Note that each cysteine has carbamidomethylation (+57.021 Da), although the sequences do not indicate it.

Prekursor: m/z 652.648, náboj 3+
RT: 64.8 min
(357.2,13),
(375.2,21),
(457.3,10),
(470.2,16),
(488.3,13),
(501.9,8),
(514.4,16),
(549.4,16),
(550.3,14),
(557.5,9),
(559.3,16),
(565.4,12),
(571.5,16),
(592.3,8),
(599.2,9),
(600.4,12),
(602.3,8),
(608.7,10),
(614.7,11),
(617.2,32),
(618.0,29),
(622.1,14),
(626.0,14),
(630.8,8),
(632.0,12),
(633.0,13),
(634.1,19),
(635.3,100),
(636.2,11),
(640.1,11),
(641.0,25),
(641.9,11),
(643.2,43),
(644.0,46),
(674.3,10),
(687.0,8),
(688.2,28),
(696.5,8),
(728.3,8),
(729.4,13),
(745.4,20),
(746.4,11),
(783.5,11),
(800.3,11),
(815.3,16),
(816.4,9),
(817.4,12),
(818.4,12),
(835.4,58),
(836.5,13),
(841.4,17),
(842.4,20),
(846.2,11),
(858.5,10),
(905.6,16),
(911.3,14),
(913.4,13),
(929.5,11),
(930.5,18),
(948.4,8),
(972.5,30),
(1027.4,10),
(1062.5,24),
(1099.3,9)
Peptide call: LHLGEYQWNSYAEAFK (almost certain)
Modifications: none | Monoisotopic mass: 1954.9214 Da | Matched intensity: 15% | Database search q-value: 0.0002 | Measured neutral mass: 1954.922 Da
Ion assignments: 357.2 b6²⁺; 514.4 b8²⁺; 565.4 y5; 571.5 b9²⁺; 614.7 b10²⁺; 696.5 b11²⁺; 728.3 y6; 815.3 y7; 816.4 y7 13C; 841.4 b7; 905.6 b15²⁺; 929.5 y8; 1027.4 b8

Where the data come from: Peptides were produced with trypsin as the protease. Fragmentation mode: CID. Fragments were measured at unit resolution, so match them within 0.5 m/z.